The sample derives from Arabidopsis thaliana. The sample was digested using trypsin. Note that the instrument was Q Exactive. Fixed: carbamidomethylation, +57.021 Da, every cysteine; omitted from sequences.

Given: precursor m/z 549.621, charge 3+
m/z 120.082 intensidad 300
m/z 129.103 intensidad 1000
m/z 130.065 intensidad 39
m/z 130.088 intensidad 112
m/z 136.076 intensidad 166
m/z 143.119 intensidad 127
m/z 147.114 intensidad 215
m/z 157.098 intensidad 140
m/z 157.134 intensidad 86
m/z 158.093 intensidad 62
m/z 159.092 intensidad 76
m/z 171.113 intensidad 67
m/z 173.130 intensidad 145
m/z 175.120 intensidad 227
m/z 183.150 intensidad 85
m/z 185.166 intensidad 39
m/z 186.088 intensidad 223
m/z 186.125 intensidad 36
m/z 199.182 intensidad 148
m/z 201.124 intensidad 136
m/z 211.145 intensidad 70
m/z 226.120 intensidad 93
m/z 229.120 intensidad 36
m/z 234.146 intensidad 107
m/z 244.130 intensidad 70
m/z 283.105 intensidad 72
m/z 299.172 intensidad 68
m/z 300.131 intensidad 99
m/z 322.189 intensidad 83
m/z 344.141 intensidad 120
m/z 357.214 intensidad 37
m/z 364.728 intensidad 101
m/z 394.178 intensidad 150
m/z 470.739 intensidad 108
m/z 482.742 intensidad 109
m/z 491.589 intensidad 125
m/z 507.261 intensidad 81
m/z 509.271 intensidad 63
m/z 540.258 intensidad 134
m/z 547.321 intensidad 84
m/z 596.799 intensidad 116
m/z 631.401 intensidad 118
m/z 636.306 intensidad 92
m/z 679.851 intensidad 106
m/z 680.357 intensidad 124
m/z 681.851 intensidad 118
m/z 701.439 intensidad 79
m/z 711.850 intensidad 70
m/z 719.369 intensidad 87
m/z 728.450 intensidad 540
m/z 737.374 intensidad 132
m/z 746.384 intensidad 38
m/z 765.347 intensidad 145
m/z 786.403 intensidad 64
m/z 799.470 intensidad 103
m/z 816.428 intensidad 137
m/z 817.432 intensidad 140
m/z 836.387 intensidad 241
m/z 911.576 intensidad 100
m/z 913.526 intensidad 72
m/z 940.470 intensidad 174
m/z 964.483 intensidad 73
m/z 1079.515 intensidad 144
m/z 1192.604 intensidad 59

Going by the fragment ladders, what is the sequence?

The precursor ion at m/z 549.621 carries charge 3+, so its neutral mass is 1645.841 Da.

With water plus a proton (19.018) as the starting point, the y ladder from the C-terminus reads:
y1 147.114: +128.096 = K
y2 234.146: +87.032 = S
y3 394.178: +160.032 = C(+57.02)
y4 507.261: +113.083 = L/I
y5 636.306: +129.045 = E
y6 765.347: +129.041 = E
y7 836.387: +71.040 = A
y8 964.483: +128.096 = K
y9 1079.515: +115.032 = D
y10 1192.604: +113.089 = L/I
Gap from the last y ion to MH+: 454.24 = a gap (residues unknown)

The steps fix <gap 454.24>LDKAEELCSK, where a mass stands for residues that they leave open. Any L could be I.

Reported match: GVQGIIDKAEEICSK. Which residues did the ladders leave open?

GVQGI weighs 454.254, for the gap of 454.24.
Whole peptide: calculated 1645.835 Da, measured 1645.841.

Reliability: secure
Peaks accounted for:
a2: 129.103
y1-NH3: 130.088
y1: 147.114
b2: 157.098
y2: 234.146
QGI internal: 299.172
IDK internal: 357.214
y3: 394.178
y8++: 482.742
y4: 507.261
y9++: 540.258
y10++: 596.799
y5: 636.306
y12++: 681.851
y13-NH3++: 737.374
y6: 765.347
y14-H2O++: 786.403
y7: 836.387
y8: 964.483
y9: 1079.515
y10: 1192.604